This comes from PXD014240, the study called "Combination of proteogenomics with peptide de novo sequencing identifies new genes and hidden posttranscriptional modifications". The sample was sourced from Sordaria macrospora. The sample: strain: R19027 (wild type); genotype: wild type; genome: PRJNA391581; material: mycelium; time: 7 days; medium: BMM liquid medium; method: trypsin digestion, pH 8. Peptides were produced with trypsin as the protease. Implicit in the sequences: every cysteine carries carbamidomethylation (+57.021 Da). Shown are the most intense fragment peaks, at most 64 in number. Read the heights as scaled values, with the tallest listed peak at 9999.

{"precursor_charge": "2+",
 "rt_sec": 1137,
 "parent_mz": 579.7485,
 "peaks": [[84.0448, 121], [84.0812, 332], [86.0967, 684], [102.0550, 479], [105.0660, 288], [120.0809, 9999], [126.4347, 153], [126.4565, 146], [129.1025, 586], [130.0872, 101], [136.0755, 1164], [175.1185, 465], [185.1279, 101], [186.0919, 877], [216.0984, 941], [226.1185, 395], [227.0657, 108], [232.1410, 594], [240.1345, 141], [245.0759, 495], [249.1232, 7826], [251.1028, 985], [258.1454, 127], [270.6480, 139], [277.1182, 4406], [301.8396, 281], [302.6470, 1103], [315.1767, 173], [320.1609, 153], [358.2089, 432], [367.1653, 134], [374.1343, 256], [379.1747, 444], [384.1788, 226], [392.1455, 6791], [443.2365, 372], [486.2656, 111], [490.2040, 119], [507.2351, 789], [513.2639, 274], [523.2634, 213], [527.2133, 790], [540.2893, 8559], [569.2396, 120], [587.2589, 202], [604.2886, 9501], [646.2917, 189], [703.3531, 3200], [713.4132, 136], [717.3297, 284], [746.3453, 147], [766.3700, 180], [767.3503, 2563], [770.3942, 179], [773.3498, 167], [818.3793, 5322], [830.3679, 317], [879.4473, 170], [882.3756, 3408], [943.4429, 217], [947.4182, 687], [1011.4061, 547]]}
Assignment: FEDYPQM[+15.9949]GR
Conf.: 0.99
Chemical formula: C50H71N13O17S; Theoretical neutral mass: 1157.4812 Da; Mass error: +1.1 ppm; Bond coverage: 7 of 8; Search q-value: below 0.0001; Protein: Elongation factor 1-alpha (SMACR_03426, A0A8S8ZCE2); Protein positions: 701-709; Neutral mass: 1157.482 Da
What each peak is:
Imm-E-H2O	84.0448
Imm-E	102.0550
Imm-F	120.0809
Imm-Y	136.0755
y1	175.1185
internal PQ	226.1185
internal ED-H2O	227.0657
y2	232.1410
internal ED	245.0759
a2	249.1232
y5-CH4SO^2	270.6480
b2	277.1182
y5^2	302.6470
y3-CH4SO	315.1767
b3-H2O	374.1343
y3	379.1747
y6^2	384.1788
b3	392.1455
y4-CH4SO	443.2365
y4-NH3	490.2040
y4	507.2351
y5-CH4SO	540.2893
y5-NH3	587.2589
y5	604.2886
y6-CH4SO	703.3531
y6	767.3503
y7-CH4SO	818.3793
y7	882.3756
y8-CH4SO	947.4182